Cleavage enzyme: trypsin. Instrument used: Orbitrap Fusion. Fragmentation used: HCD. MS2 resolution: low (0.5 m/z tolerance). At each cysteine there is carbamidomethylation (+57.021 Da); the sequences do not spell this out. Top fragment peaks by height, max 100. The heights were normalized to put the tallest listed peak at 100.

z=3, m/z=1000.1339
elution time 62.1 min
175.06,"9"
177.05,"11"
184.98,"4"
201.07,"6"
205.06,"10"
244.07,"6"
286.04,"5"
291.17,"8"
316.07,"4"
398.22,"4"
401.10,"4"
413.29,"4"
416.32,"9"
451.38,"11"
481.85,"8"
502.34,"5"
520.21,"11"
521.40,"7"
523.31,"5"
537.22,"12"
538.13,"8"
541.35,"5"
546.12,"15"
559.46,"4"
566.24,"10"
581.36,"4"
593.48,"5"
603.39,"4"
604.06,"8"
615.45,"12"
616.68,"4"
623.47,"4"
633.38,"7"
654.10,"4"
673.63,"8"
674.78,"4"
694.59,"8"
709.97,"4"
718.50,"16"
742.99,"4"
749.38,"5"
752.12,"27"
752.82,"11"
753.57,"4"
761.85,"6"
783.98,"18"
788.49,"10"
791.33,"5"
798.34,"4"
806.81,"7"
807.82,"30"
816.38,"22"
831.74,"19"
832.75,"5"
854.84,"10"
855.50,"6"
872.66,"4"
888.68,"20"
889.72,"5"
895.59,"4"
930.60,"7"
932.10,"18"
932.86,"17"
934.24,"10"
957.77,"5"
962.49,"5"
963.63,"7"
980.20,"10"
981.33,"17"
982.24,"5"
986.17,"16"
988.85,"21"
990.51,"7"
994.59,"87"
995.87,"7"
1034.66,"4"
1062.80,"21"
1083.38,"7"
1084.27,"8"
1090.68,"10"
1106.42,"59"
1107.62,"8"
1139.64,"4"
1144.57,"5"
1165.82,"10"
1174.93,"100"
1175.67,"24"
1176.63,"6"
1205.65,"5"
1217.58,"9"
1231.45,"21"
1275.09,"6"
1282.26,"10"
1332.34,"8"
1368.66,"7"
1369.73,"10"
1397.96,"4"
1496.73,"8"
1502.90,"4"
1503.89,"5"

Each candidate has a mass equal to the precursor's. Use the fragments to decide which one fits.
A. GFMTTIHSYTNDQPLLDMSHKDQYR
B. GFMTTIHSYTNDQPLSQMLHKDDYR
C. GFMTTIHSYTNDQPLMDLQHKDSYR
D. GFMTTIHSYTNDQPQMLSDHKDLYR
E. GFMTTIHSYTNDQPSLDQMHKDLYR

Final answer: E, GFMTTIHSYTNDQPSLDQMHKDLYR.

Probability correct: 99%
What each peak is: 1174.93 [y19(2+)], 1106.42 [y18(2+)], 752.12 [y12(2+)], 816.38 [y13(2+)], 1231.45 [y20(2+)], 1062.80 [y17(2+)], 888.68 [y22(3+) or b16-H2O(2+)], 981.33 [y16(2+) or y24(3+)], 546.12 [y8(2+)], 520.21 [b5-H2O or b9(2+)], 451.38 [y3], 177.05 [a2], 566.24 [y4], 854.84 [y21(3+)], 1090.68 [y8], 205.06 [b2], 788.49 [b7 or b14-H2O(2+)], 175.06 [y1], 416.32 [y6(2+)], 694.59 [y5], 1496.73 [b13], 1332.34 [y22(2+)], 481.85 [y7(2+)], 633.38 [b6-H2O], 930.60 [y15(2+)], 1368.66 [b12], 962.49 [y7], 1503.89 [y12 isotope], 1205.65 [y9], 1502.90 [y12], 603.39 [y9(2+)], 1139.64 [b10]